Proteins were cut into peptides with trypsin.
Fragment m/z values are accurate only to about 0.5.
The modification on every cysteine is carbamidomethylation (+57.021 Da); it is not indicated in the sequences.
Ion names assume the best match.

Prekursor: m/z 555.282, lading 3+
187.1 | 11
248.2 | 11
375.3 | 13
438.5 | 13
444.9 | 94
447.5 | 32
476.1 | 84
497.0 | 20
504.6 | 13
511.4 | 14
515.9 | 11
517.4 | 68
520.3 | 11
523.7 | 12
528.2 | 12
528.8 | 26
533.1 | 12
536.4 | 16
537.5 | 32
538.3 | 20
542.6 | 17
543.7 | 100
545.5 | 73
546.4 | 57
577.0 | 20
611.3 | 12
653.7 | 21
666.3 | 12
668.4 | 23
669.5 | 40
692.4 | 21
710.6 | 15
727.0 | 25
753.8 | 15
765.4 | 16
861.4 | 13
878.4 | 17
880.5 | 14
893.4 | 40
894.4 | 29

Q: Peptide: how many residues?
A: Length: 15 residues.

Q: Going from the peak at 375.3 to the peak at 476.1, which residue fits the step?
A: The interval measures 100.8 and matches threonine (T), residue mass 101.0.

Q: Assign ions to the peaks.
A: y3 at 375.3, y4 at 476.1, y14+++ at 517.4, y9++ at 528.2, y10++ at 577.0, y12++ at 669.5, y13++ at 727.0

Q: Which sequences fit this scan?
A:
1) NPDGKPYTDSLTISR (secure)

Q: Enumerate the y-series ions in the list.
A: y3, y4, y9, y10, y12, y13 and y14.